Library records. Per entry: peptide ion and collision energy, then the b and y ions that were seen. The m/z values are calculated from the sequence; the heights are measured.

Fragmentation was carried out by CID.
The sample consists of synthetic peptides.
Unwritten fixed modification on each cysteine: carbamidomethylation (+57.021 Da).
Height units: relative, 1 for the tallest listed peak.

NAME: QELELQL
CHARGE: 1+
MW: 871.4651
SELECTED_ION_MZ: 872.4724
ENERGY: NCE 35
260.160 : 0.020 <y2+>
371.193 : 0.040 <b3+>
500.235 : 0.120 <b4+>
502.287 : 0.030 <y4+>
613.319 : 0.300 <b5+>
615.371 : 0.030 <y5+>
741.378 : 1.000 <b6+>

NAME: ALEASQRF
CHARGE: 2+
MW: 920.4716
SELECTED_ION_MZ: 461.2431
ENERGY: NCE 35
166.086 : 0.537 <y1+>
185.128 : 0.567 <b2+>
269.143 : 0.045 <y4++>
304.661 : 0.015 <y5++>
314.171 : 0.299 <b3+>
322.187 : 0.149 <y2+>
369.182 : 0.373 <y6++>
378.704 : 0.358 <b7++>
385.208 : 0.313 <b4+>
425.725 : 0.134 <y7++>
450.246 : 0.254 <y3+>
472.240 : 0.060 <b5+>
537.278 : 0.597 <y4+>
600.299 : 0.060 <b6+>
608.315 : 0.836 <y5+>
737.358 : 1.000 <y6+>
756.400 : 0.224 <b7+>

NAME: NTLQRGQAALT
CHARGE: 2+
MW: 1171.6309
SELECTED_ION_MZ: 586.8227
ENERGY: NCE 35
216.098 : 0.010 <b2+>
233.150 : 0.060 <y2+>
304.187 : 0.010 <y3+>
329.182 : 0.020 <b3+>
375.224 : 0.020 <y4+>
435.233 : 0.020 <b8++>
457.241 : 0.020 <b4+>
470.752 : 0.320 <b9++>
479.277 : 0.030 <y9++>
527.294 : 1.000 <b10++>
560.304 : 0.020 <y6+>
613.342 : 0.030 <b5+>
716.405 : 0.030 <y7+>
798.422 : 0.090 <b7+>
844.464 : 0.050 <y8+>
869.459 : 0.100 <b8+>
940.496 : 0.210 <b9+>
957.548 : 0.100 <y9+>
1053.580 : 0.010 <b10+>

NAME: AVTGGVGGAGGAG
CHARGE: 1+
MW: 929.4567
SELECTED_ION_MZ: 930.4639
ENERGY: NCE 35
389.178 : 0.020 <y6+>
446.199 : 0.250 <y7+>
485.272 : 0.050 <b6+>
542.293 : 0.040 <b7+>
545.268 : 0.060 <y8+>
599.315 : 0.050 <b8+>
602.289 : 0.100 <y9+>
659.311 : 0.250 <y10+>
670.352 : 0.320 <b9+>
727.373 : 0.150 <b10+>
760.358 : 0.490 <y11+>
784.395 : 0.330 <b11+>
855.432 : 1.000 <b12+>

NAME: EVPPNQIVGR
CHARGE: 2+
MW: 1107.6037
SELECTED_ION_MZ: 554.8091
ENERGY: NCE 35
175.119 : 0.030 <y1+>
232.140 : 0.020 <y2+>
331.209 : 0.010 <y3+>
440.754 : 1.000 <y8++>
444.293 : 0.020 <y4+>
537.267 : 0.080 <b5+>
880.500 : 0.040 <y8+>

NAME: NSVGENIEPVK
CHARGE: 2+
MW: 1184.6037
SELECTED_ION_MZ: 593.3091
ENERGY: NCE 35
202.082 : 0.070 <b2+>
301.151 : 0.240 <b3+>
343.234 : 0.300 <y3+>
358.172 : 0.020 <b4+>
472.277 : 0.220 <y4+>
487.215 : 0.030 <b5+>
492.772 : 0.180 <y9++>
536.288 : 0.050 <y10++>
585.361 : 0.100 <y5+>
699.404 : 0.130 <y6+>
714.342 : 0.100 <b7+>
828.446 : 0.100 <y7+>
843.384 : 0.160 <b8+>
885.468 : 1.000 <y8+>
984.536 : 0.290 <y9+>
1039.505 : 0.060 <b10+>

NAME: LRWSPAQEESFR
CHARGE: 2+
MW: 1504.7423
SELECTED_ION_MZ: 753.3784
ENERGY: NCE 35
270.192 : 0.140 <b2+>
322.187 : 0.050 <y2+>
398.185 : 0.010 <y6++>
409.219 : 0.430 <y3+>
456.272 : 0.050 <b3+>
482.230 : 0.100 <y8++>
484.751 : 0.020 <b8++>
525.746 : 0.040 <y9++>
538.262 : 0.480 <y4+>
543.304 : 0.180 <b4+>
549.272 : 0.020 <b9++>
592.788 : 0.010 <b10++>
640.357 : 0.020 <b5+>
666.323 : 0.010 <b11++>
667.305 : 0.170 <y5+>
696.836 : 0.150 <y11++>
711.394 : 0.140 <b6+>
795.363 : 0.110 <y6+>
839.452 : 0.260 <b7+>
866.400 : 0.120 <y7+>
963.453 : 1.000 <y8+>
968.495 : 0.540 <b8+>
1050.485 : 0.480 <y9+>
1097.537 : 0.610 <b9+>
1184.569 : 0.130 <b10+>
1236.564 : 0.920 <y10+>
1331.638 : 0.200 <b11+>

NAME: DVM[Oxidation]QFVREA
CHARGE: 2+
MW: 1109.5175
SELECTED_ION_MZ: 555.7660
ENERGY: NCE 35
215.103 : 0.030 <b2+>
219.098 : 0.050 <y2+>
362.138 : 0.100 <b3+>
375.199 : 1.000 <y3+>
446.721 : 0.170 <b7++>
448.718 : 0.860 <y7++>
474.267 : 0.390 <y4+>
490.197 : 0.110 <b4+>
498.253 : 0.150 <y8++>
511.242 : 0.650 <b8++>
621.336 : 0.280 <y5+>
637.265 : 0.330 <b5+>
736.333 : 0.670 <b6+>
749.394 : 0.290 <y6+>
892.435 : 0.300 <b7+>
896.429 : 0.150 <y7+>
1021.477 : 0.020 <b8+>

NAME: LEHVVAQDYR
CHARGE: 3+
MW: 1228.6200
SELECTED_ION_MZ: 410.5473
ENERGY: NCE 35
175.119 : 0.060 <y1+>
227.108 : 0.030 <y3++>
240.134 : 0.010 <b4++>
243.134 : 0.030 <b2+>
289.668 : 0.250 <b5++>
291.138 : 0.230 <y4++>
325.187 : 0.220 <b6++>
326.656 : 0.370 <y5++>
338.182 : 0.820 <y2+>
376.190 : 0.100 <y6++>
380.193 : 0.240 <b3+>
389.216 : 0.430 <b7++>
425.725 : 0.020 <y7++>
446.730 : 0.450 <b8++>
453.209 : 1.000 <y3+>
479.261 : 0.240 <b4+>
494.254 : 0.070 <y8++>
558.775 : 0.150 <y9++>
578.330 : 0.370 <b5+>
581.268 : 0.420 <y4+>
649.367 : 0.250 <b6+>
652.305 : 0.280 <y5+>
777.425 : 0.020 <b7+>

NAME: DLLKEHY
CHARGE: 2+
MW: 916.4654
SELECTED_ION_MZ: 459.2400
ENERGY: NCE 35
182.081 : 0.550 <y1+>
229.118 : 0.490 <b2+>
235.652 : 0.010 <b4++>
288.642 : 0.020 <y4++>
319.140 : 0.150 <y2+>
342.202 : 0.090 <b3+>
345.184 : 0.450 <y5++>
368.703 : 0.710 <b6++>
401.727 : 0.770 <y6++>
448.183 : 0.200 <y3+>
470.297 : 0.020 <b4+>
576.278 : 0.720 <y4+>
599.340 : 0.070 <b5+>
689.362 : 1.000 <y5+>
736.399 : 0.770 <b6+>

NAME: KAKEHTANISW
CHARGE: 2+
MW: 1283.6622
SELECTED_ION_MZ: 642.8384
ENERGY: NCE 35
200.139 : 0.020 <b2+>
205.097 : 0.100 <y1+>
292.129 : 0.330 <y2+>
328.234 : 0.030 <b3+>
405.213 : 0.020 <y3+>
440.735 : 0.050 <b8++>
457.277 : 0.050 <b4+>
479.225 : 0.030 <y8++>
497.277 : 0.490 <b9++>
519.256 : 0.050 <y4+>
540.793 : 1.000 <b10++>
543.272 : 0.030 <y9++>
578.791 : 0.120 <y10++>
590.293 : 0.020 <y5+>
594.336 : 0.120 <b5+>
691.341 : 0.020 <y6+>
695.383 : 0.050 <b6+>
766.421 : 0.100 <b7+>
828.400 : 0.080 <y7+>
880.464 : 0.090 <b8+>
957.442 : 0.040 <y8+>
993.548 : 0.350 <b9+>
1080.580 : 0.070 <b10+>
1085.537 : 0.030 <y9+>
1156.575 : 0.050 <y10+>

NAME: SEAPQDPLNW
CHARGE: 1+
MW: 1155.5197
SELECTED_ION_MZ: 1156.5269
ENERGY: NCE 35
529.277 : 0.430 <y4+>
628.257 : 0.080 <b6+>
644.304 : 0.100 <y5+>
838.394 : 0.190 <b8+>
869.415 : 1.000 <y7+>
940.452 : 0.470 <y8+>
952.437 : 0.430 <b9+>

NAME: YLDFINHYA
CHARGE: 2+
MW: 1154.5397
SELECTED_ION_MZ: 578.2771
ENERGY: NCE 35
252.614 : 0.010 <y4++>
253.118 : 0.040 <y2+>
277.155 : 0.230 <b2+>
390.177 : 0.080 <y3+>
392.182 : 0.160 <b3+>
440.203 : 0.010 <y7++>
452.222 : 0.010 <b7++>
496.745 : 0.020 <y8++>
504.220 : 0.210 <y4+>
533.753 : 0.550 <b8++>
539.250 : 0.230 <b4+>
617.304 : 0.300 <y5+>
652.334 : 0.110 <b5+>
764.373 : 0.220 <y6+>
766.377 : 0.020 <b6+>
879.400 : 1.000 <y7+>
903.436 : 0.050 <b7+>
992.484 : 0.030 <y8+>

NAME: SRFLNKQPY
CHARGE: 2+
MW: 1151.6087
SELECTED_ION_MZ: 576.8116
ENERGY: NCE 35
182.081 : 0.040 <y1+>
244.140 : 0.010 <b2+>
279.134 : 0.750 <y2+>
407.193 : 0.030 <y3+>
437.748 : 0.080 <b7++>
486.275 : 0.090 <b8++>
504.293 : 0.030 <b4+>
535.287 : 0.020 <y4+>
618.336 : 0.050 <b5+>
746.431 : 0.350 <b6+>
874.489 : 1.000 <b7+>
909.483 : 0.010 <y7+>